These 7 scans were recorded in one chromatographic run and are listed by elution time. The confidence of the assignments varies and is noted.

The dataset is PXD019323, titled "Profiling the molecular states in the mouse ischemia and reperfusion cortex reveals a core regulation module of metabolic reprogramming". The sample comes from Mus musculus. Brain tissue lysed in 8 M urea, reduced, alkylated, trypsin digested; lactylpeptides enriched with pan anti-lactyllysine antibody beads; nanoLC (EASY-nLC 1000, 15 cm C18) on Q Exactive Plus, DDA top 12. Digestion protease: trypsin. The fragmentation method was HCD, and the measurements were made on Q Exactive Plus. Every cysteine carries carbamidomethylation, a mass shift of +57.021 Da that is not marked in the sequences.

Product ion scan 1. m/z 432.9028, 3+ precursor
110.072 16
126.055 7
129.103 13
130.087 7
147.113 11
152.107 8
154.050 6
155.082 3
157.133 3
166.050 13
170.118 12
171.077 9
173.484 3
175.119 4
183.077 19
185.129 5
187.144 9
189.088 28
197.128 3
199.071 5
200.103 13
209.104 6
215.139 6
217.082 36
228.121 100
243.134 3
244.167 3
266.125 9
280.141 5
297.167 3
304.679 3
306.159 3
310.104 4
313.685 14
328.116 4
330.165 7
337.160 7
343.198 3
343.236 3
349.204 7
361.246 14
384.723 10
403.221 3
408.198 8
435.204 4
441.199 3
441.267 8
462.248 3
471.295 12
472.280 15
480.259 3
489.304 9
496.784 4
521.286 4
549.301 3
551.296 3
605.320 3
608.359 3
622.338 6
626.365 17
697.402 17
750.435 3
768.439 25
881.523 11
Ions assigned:
147.113	y1
361.246	y2
489.304	y3
626.365	y4
313.685	y4(2+)
697.402	y5
349.204	y5(2+)
768.439	y6
384.723	y6(2+)
881.523	y7
441.267	y7(2+)
549.301	y9(2+)
200.103	b2
129.103	y1-H2O
130.087	y1-NH3
343.236	y2-H2O
471.295	y3-H2O
472.280	y3-NH3
496.784	y8-H2O(2+)
183.077	b2-NH3
280.141	int(AAH)
330.165	int(SEL)
337.160	int(AHQ)
408.198	int(AAHQ)
480.259	int(HQK(hib))
551.296	int(AHQK(hib))
110.072	imm H
Hits:
#1 AQSELAAHQK(hib)K [good]
Calculated mass: 1295.6834 Da
Share of listed intensity explained: 46%
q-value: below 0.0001
Taxon: Mus musculus

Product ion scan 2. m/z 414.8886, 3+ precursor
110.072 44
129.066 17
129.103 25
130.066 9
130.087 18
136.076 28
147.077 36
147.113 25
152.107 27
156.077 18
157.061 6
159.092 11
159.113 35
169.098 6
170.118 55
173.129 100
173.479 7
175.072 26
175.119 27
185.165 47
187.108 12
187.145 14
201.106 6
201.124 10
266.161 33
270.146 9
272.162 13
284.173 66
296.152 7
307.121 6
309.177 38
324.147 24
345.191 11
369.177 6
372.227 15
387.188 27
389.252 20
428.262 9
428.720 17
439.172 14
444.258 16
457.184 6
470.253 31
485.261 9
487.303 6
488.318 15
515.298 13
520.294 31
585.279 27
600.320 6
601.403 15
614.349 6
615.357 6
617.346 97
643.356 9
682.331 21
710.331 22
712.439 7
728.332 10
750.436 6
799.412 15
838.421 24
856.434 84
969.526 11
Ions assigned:
147.113	y1
284.173	y2
470.253	y3
585.279	y4
799.412	y5
856.434	y6
428.720	y6(2+)
969.526	y7
485.261	y7(2+)
187.108	b2
129.103	y1-H2O
130.087	y1-NH3
266.161	y2-H2O
838.421	y6-H2O
169.098	b2-H2O
159.113	a2
387.188	int(GK(hib)D)
439.172	int(DWH)
110.072	imm H
159.092	imm W
Hits:
#1 VSSLGK(hib)DWHK [good]
Calculated mass: 1241.6404 Da
Share of listed intensity explained: 38%
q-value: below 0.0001
Taxon: Mus musculus

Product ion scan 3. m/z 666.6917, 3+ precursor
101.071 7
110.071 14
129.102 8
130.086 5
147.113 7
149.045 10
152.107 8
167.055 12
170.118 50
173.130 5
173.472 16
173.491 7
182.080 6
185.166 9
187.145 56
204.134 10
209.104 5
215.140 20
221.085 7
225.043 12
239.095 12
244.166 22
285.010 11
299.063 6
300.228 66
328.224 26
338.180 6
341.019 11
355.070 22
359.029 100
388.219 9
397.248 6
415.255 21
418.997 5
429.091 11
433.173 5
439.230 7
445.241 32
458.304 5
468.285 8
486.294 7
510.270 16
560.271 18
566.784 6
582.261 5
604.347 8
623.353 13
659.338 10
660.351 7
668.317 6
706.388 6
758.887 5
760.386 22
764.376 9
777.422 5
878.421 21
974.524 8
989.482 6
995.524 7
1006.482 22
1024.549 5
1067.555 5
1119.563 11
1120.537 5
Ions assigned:
147.113	y1
204.134	y2
388.219	y4
445.241	y5
560.271	y6
659.338	y7
760.386	y8
974.524	y9
439.230	b4
510.270	b5
623.353	b6
1024.549	b10
777.422	b14(2+)
129.102	y1-H2O
130.086	y1-NH3
706.388	b7-H2O
397.248	int(K(hib)TV-H2O)
415.255	int(K(hib)TV)
101.071	imm Q
110.071	imm H
Hits:
#1 TTVHAITATQK(hib)TVDGPSGK [good]
Calculated mass: 1997.0429 Da
Share of listed intensity explained: 26%
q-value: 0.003

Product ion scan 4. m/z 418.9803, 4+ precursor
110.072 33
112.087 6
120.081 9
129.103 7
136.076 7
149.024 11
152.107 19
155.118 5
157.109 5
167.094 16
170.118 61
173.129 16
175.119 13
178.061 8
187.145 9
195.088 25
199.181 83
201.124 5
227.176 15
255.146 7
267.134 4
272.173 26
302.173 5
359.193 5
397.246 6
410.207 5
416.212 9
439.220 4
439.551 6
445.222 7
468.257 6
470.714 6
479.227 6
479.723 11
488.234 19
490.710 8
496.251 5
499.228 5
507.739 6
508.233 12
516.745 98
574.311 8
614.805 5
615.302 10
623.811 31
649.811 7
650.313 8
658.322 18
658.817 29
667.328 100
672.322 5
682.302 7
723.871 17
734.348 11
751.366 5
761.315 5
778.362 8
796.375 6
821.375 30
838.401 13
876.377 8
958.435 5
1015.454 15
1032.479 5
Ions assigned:
175.119	y1
272.173	y2
751.366	y5
838.401	y6
488.234	y7(2+)
1032.479	y8
516.745	y8(2+)
623.811	y9(2+)
416.212	y9(3+)
667.328	y10(2+)
445.222	y10(3+)
723.871	y11(2+)
227.176	b2
157.109	y1-H2O
255.146	y2-NH3
574.311	y4-NH3
734.348	y5-NH3
821.375	y6-NH3
958.435	y7-NH3
479.227	y7-H2O(2+)
479.723	y7-NH3(2+)
1015.454	y8-NH3
507.739	y8-H2O(2+)
508.233	y8-NH3(2+)
615.302	y9-NH3(2+)
658.322	y10-H2O(2+)
658.817	y10-NH3(2+)
614.805	b10-NH3(2+)
199.181	a2
167.094	int(GH-CO)
173.129	int(LS-CO)
195.088	int(GH)
201.124	int(LS)
302.173	int(SK(hib))
359.193	int(SK(hib)G)
496.251	int(SK(hib)GH)
110.072	imm H
112.087	imm R-NH3
136.076	imm Y
Hits:
#1 LLLSK(hib)GHSCYRPR [good]
Calculated mass: 1671.8879 Da
Share of listed intensity explained: 76%
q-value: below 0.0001
Taxon: Mus musculus

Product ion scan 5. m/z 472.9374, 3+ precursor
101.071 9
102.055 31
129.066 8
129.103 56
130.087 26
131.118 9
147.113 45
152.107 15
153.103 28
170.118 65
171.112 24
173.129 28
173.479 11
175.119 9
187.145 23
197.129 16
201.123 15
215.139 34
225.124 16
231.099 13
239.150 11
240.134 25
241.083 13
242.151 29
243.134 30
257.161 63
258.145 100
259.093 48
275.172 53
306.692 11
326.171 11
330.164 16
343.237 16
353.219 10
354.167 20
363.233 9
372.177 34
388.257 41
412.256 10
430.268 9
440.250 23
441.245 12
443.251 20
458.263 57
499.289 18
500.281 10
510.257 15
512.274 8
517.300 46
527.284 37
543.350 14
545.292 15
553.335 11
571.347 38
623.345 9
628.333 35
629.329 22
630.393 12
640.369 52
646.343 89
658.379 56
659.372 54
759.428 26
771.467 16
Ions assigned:
147.113	y1
275.172	y2
388.257	y3
517.300	y4
646.343	y5
759.428	y6
343.237	b2
458.263	b3
571.347	b4
658.379	b5
771.467	b6
129.103	y1-H2O
130.087	y1-NH3
257.161	y2-H2O
258.145	y2-NH3
499.289	y4-H2O
628.333	y5-H2O
440.250	b3-H2O
553.335	b4-H2O
640.369	b5-H2O
187.145	a1
430.268	a3
543.350	a4
173.129	int(LS-CO)
201.123	int(LS)
215.139	int(LE-CO)
225.124	int(LE-H2O)
231.099	int(EE-CO)
241.083	int(EE-H2O)
242.151	int(IQ)
243.134	int(LE)
259.093	int(EE)
354.167	int(LEE-H2O)
372.177	int(LEE)
443.251	int(LSLE)
101.071	imm Q
102.055	imm E
Hits:
#1 K(hib)KDLSLEEIQK [fair]
#2 KK(hib)DLSLEEIQK [speculative]
The doubt is over which residue is modified.

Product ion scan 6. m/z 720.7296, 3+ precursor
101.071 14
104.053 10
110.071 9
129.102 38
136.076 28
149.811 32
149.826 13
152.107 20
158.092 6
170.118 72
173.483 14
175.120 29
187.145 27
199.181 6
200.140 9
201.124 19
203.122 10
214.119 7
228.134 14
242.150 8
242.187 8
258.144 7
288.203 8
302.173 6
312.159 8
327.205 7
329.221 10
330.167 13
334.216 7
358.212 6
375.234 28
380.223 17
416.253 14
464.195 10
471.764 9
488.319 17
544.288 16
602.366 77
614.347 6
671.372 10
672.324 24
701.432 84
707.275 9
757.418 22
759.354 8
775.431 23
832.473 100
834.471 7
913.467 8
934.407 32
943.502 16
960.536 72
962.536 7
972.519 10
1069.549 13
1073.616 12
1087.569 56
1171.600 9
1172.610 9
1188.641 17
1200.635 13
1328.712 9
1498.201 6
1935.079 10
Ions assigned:
175.120	y1
288.203	y2
375.234	y3
488.319	y4
602.366	y5
701.432	y6
832.473	y7
960.536	y8
1073.616	y9
1188.641	y10
242.187	b2
329.221	b3
416.253	b4
614.347	b6
671.372	b7
1087.569	b10
544.288	b10(2+)
1200.635	b11
1328.712	b12
158.092	y1-NH3
358.212	y3-NH3
943.502	y8-NH3
471.764	y8-H2O(2+)
1171.600	y10-NH3
1069.549	b10-H2O
200.140	int(NI-CO)
201.124	int(IS)
214.119	int(VN)
228.134	int(NI)
242.150	int(LQ)
302.173	int(SK(hib))
327.205	int(VNI)
330.167	int(K(hib)D)
672.324	int(PTGSK(hib)D)
101.071	imm Q
104.053	imm M
1172.610	y10-NH3+i
Hits:
#1 KISSPTGSK(hib)DLQMVNISLR [good]
Calculated mass: 2159.1620 Da
Share of listed intensity explained: 63%
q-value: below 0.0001
Taxon: Mus musculus

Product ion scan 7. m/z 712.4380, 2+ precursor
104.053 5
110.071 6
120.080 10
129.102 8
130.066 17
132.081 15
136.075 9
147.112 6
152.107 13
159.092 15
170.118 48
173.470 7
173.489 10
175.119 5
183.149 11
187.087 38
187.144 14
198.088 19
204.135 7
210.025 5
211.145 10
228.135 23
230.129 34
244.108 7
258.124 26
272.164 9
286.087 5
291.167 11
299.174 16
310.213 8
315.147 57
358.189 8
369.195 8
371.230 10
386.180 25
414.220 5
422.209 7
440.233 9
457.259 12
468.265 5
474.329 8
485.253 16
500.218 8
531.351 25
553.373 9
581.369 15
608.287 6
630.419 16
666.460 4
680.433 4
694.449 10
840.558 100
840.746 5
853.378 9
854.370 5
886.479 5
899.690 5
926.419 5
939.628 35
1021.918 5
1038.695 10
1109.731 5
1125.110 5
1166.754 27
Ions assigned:
147.112	y1
474.329	y3
531.351	y4
630.419	y5
840.558	y7
939.628	y8
1038.695	y9
1109.731	y10
1166.754	y11
258.124	b2
315.147	b3
386.180	b4
485.253	b5
129.102	y1-H2O
230.129	a2
358.189	a4
457.259	a5
183.149	int(PL-CO)
211.145	int(PL)
228.135	int(GAV)
244.108	int(WG)
272.164	int(GK(hib))
310.213	int(VPL)
371.230	int(VGK(hib))
581.369	int(PLVGK(hib))
694.449	int(PLVGK(hib)L)
159.092	imm W
Hits:
#1 AWGAVVPLVGK(hib)LK [good]
Calculated mass: 1422.8599 Da
Share of listed intensity explained: 59%
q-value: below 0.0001
Taxon: Mus musculus